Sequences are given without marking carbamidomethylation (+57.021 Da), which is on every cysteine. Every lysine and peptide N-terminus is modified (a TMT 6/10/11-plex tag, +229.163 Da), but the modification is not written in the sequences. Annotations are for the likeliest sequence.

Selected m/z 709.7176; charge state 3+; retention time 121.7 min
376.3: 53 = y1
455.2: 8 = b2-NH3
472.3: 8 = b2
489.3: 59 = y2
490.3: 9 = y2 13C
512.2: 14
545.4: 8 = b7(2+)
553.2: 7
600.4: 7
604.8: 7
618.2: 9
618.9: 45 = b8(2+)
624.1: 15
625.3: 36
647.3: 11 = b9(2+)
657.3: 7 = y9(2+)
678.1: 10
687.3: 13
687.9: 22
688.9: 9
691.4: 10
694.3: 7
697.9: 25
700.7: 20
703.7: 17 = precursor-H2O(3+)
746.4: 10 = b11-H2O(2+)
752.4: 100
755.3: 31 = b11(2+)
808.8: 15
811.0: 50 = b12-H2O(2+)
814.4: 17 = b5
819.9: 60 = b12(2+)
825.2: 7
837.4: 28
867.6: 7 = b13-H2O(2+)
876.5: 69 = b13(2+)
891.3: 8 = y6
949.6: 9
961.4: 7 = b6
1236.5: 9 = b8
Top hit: EIQTLM(ox)QFGDTEIK
Probability correct: 0.99
Other contenders: none found
PTMs: oxidation on M6
Explained intensity: 57%
Cleavages seen: 9 of 13

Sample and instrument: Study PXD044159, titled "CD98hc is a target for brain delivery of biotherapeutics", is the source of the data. Sample species: Homo sapiens. The protease here was trypsin. Fragment spectra were generated by CID and measured on Orbitrap Fusion. The fragment scans are low resolution (about ±0.5 m/z).